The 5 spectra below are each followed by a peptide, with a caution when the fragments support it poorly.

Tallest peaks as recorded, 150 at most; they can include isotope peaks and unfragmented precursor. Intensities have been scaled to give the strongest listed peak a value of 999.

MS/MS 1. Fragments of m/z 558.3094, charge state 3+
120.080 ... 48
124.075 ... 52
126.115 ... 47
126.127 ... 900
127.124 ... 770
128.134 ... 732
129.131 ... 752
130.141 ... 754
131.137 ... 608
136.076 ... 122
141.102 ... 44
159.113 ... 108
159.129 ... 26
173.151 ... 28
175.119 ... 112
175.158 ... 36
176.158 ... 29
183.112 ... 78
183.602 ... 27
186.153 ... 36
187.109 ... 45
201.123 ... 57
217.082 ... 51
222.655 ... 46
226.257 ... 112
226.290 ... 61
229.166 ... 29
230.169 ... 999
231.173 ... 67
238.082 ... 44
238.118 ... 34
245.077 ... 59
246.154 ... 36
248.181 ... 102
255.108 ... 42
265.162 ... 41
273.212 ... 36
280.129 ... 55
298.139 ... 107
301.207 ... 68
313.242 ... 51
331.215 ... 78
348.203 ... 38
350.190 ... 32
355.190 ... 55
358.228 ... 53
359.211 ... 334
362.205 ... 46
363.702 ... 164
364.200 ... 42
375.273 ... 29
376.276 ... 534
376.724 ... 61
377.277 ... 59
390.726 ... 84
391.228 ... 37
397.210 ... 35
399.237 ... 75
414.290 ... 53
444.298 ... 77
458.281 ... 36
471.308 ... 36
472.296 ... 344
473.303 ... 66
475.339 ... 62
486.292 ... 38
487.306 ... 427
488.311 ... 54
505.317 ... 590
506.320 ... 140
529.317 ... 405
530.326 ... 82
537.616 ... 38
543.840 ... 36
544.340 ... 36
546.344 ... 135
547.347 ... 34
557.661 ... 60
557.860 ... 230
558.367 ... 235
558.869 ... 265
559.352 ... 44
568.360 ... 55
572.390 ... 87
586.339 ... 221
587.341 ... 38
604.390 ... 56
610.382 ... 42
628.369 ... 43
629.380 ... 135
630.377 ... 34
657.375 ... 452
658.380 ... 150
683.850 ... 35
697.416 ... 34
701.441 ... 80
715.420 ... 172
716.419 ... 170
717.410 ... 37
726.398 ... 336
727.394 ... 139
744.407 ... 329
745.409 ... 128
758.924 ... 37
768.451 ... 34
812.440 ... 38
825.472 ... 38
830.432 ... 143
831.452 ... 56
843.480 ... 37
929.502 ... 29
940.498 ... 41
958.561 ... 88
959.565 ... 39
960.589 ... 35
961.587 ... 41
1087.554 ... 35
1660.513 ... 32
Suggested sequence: (+229.16)-EIGQSVDE(-18.01)VEK(+229.16) [70%] / (+229.16)-EIGQSVD(-18.01)EVEK(+229.16) [15%]
Measured neutral mass: 1671.906 Da
Interpreted peaks for the first candidate: 126.115: reporter ion; 126.127: reporter ion; 127.124: reporter ion; 128.134: reporter ion; 129.131: reporter ion; 130.141: reporter ion; 131.137: reporter ion; 159.113: int SV-28; 187.109: int SV; 230.169: whole tag; 231.173: whole tag isotope; 331.215: a1; 359.211: b1; 376.276: y1; 377.277: y1 isotope; 444.298: a2; 472.296: b2; 473.303: b2 isotope; 487.306: y2-18; 488.311: y2-18 isotope; 505.317: y2; 506.320: y2 isotope; 529.317: b3; 530.326: b3 isotope; 604.390: y3; 629.380: a4; 630.377: a4 isotope; 657.375: b4; 658.380: b4 isotope; 715.420: y4; 726.398: b5-18; 744.407: b5; 745.409: b5 isotope; 812.440: y5-18; 825.472: b6-18; 843.480: b6; 929.502: y6; 940.498: b7-18

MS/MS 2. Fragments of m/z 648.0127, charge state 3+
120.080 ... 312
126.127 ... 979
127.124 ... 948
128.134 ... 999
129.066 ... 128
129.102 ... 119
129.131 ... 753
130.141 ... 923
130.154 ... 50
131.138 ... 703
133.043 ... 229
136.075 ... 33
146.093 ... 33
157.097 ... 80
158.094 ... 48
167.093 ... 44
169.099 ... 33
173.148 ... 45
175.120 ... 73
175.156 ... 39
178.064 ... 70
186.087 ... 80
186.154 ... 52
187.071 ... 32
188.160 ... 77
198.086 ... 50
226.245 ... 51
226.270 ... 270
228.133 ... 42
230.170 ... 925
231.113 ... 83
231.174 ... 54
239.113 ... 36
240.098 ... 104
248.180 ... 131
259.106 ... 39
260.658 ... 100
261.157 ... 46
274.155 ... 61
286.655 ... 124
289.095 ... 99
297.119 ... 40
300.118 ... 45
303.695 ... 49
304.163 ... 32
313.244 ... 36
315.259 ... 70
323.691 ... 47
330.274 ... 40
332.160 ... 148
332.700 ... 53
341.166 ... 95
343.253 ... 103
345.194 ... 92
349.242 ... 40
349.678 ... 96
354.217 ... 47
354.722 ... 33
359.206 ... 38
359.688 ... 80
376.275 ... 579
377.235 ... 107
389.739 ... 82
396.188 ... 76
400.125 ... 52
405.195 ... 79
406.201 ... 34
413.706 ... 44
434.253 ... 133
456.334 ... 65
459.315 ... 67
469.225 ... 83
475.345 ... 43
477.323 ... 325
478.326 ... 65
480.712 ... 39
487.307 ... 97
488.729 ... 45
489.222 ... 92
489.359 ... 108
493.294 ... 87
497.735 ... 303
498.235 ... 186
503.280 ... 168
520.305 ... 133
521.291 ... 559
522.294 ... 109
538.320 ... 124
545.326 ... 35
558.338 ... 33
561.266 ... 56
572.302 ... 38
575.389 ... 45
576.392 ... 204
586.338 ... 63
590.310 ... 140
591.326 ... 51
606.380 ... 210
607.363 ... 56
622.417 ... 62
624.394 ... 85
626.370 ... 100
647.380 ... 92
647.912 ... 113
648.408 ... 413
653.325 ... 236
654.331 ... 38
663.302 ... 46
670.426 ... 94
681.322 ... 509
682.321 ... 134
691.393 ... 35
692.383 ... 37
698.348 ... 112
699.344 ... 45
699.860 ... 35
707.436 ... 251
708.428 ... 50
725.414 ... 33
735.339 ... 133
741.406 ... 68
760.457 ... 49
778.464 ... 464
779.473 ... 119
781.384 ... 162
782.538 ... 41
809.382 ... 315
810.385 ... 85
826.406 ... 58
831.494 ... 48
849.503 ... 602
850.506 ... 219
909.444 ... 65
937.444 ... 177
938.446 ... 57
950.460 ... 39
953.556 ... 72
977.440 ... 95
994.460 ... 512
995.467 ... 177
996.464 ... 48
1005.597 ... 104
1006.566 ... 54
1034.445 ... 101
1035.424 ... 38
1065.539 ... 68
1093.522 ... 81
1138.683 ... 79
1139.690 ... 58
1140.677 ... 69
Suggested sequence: no reliable match
Measured neutral mass: 1941.016 Da

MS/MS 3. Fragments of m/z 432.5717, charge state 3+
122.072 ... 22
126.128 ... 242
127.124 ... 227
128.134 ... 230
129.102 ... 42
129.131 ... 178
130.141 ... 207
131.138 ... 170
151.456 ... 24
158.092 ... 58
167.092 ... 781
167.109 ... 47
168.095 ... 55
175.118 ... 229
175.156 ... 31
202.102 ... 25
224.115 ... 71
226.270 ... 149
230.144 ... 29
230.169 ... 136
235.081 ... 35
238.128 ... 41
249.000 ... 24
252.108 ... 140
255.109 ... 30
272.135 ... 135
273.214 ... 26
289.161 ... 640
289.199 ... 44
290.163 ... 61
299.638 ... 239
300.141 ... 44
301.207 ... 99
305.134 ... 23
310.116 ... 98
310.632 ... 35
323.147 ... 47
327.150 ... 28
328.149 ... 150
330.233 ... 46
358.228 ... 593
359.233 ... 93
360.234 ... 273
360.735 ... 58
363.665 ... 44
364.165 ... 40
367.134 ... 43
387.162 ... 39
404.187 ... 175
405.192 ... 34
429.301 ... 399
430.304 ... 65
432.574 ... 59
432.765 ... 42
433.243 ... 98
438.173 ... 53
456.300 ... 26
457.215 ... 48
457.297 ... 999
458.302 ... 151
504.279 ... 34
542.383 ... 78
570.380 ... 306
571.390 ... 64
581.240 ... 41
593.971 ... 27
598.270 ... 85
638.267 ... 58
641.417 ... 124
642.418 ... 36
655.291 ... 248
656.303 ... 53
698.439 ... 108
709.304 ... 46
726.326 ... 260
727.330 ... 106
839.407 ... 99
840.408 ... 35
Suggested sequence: (+229.16)-AGVLAGH(+57.02)DNR [75%]
Measured neutral mass: 1294.693 Da
Interpreted peaks: 126.128: reporter ion; 127.124: reporter ion; 128.134: reporter ion; 129.131: reporter ion; 130.141: reporter ion; 131.138: reporter ion; 158.092: y1-17; 175.118: y1; 224.115: int GH(+57.02)-28; 230.169: whole tag; 252.108: int GH(+57.02); 272.135: y2-17; 273.214: a1; 289.161: y2; 290.163: y2 isotope; 299.638: y4^2+; 300.141: y4^2+ isotope; 301.207: b1; 310.116: int H(+57.02)D; 323.147: int AGH(+57.02); 328.149: y5^2+; 330.233: a2; 358.228: b2; 359.233: b2 isotope; 363.665: y6^2+; 364.165: y6^2+ isotope; 367.134: int GH(+57.02)D; 387.162: y3-17; 404.187: y3; 405.192: y3 isotope; 429.301: a3; 430.304: a3 isotope; 432.574: p^3+; 438.173: int AGH(+57.02)D; 457.297: b3; 458.302: b3 isotope; 504.279: b8^2+; 542.383: a4; 570.380: b4; 581.240: y4-17; 598.270: y4; 638.267: y5-17; 641.417: b5; 642.418: b5 isotope; 655.291: y5; 698.439: b6; 709.304: y6-17; 726.326: y6; 727.330: y6 isotope; 839.407: y7; 840.408: y7 isotope

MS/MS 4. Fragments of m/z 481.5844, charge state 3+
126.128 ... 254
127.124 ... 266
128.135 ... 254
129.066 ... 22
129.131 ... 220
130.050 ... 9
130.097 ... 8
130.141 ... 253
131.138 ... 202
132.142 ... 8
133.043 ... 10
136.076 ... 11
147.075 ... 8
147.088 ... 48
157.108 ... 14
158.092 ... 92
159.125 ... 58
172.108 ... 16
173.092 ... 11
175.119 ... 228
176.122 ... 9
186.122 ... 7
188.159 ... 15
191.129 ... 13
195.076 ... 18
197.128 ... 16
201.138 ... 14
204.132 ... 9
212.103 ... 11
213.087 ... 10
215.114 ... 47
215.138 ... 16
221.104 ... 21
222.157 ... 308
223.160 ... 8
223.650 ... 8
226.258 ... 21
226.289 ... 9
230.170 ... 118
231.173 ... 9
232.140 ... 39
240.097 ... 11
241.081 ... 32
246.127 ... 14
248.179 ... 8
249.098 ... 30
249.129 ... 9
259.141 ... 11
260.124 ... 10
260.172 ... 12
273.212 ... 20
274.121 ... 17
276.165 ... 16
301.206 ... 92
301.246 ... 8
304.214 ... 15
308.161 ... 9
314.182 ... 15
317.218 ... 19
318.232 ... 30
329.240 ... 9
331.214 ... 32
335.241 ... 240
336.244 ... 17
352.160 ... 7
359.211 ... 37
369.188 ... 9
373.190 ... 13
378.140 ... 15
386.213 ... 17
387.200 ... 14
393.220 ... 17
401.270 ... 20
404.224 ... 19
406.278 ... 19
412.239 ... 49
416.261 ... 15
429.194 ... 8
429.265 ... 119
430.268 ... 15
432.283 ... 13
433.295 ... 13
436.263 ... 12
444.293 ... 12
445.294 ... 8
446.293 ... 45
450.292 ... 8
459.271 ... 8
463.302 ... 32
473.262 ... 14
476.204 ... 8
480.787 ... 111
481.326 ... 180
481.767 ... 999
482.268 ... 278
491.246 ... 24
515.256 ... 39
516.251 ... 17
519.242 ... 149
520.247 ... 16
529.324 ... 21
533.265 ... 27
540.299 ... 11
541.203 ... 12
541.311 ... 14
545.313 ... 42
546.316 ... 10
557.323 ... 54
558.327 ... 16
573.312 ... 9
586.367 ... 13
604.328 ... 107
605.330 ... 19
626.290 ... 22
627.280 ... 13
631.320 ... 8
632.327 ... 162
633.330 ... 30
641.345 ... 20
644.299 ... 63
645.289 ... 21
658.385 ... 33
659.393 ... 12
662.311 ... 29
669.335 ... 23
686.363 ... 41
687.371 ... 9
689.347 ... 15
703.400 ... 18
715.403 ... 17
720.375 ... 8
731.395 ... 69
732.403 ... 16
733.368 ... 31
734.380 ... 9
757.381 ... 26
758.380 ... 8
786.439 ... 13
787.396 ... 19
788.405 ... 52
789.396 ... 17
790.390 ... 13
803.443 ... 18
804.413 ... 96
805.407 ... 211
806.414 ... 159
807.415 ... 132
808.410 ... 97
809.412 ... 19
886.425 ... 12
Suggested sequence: no reliable match
Measured neutral mass: 1441.731 Da

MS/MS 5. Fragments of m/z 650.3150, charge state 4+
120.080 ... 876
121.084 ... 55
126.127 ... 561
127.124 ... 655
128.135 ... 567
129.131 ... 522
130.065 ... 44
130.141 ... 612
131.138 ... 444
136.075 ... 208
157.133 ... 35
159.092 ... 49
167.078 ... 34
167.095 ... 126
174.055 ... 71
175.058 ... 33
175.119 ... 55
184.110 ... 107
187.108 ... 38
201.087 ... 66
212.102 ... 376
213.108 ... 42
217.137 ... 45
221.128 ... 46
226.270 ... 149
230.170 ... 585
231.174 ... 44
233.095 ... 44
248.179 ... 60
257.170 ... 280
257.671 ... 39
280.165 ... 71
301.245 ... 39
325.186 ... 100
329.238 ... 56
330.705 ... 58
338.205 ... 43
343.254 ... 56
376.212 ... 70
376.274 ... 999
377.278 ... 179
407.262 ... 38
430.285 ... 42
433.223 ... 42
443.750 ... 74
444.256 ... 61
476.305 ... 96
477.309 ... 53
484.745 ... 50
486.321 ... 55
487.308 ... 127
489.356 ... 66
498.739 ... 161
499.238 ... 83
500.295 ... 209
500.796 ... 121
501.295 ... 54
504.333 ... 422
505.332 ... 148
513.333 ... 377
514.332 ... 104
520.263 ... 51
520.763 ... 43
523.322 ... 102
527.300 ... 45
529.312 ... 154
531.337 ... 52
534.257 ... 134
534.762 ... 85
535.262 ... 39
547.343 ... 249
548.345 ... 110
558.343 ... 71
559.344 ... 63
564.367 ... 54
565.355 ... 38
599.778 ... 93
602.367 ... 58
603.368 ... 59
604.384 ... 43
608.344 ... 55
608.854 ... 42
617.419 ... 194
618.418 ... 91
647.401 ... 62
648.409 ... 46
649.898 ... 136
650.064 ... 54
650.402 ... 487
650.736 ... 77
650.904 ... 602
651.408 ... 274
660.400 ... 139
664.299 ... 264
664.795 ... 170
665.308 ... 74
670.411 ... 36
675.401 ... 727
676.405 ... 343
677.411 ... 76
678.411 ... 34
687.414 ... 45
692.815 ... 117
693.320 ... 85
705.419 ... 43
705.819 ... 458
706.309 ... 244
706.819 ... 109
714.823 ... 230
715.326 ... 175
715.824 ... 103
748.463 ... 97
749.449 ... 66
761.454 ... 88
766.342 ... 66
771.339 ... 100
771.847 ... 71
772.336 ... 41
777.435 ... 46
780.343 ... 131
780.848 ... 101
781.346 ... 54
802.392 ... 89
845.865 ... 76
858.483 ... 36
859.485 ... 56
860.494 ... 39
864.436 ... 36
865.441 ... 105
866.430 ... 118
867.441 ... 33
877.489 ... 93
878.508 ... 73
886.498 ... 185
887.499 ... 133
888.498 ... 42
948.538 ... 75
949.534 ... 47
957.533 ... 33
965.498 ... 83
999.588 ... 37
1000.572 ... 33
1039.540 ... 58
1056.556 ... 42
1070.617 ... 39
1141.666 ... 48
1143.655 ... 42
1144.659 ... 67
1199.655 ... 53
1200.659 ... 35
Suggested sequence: (+229.16)-PSQMEH(+57.02)AMETMMFTFHK(+229.16) [75%]
Measured neutral mass: 2597.231 Da
Interpreted peaks: 120.080: immonium F; 121.084: immonium F isotope; 126.127: reporter ion; 127.124: reporter ion; 128.135: reporter ion; 129.131: reporter ion; 130.141: reporter ion; 131.138: reporter ion; 230.170: whole tag; 231.174: whole tag isotope; 257.170: y2^2+; 257.671: y2^2+ isotope; 330.705: y3^2+; 376.274: y1; 377.278: y1 isotope; 498.739: b6^2+; 499.238: b6^2+ isotope; 513.333: y2; 514.332: y2 isotope; 534.257: b7^2+; 534.762: b7^2+ isotope; 535.262: b7^2+ 2nd isotope; 599.778: b8^2+; 660.400: y3; 664.299: b9^2+; 664.795: b9^2+ isotope; 705.819: b10-18^2+; 706.309: b10-17^2+; 714.823: b10^2+; 715.326: b10^2+ isotope; 715.824: b10^2+ 2nd isotope; 761.454: y4; 771.339: b11-18^2+; 771.847: b11-18^2+ isotope; 780.343: b11^2+; 780.848: b11^2+ isotope; 781.346: b11^2+ 2nd isotope; 802.392: b5; 845.865: b12^2+

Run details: This sample is of Homo sapiens origin. The sample: strain: SaOS-2; material: osteosarcoma cells; tmt mix: MST4 overexpression and empty vector control, three replicates each. Enzymatic digestion was performed using trypsin. Fragmentation was carried out by HCD, with Orbitrap Fusion as the instrument.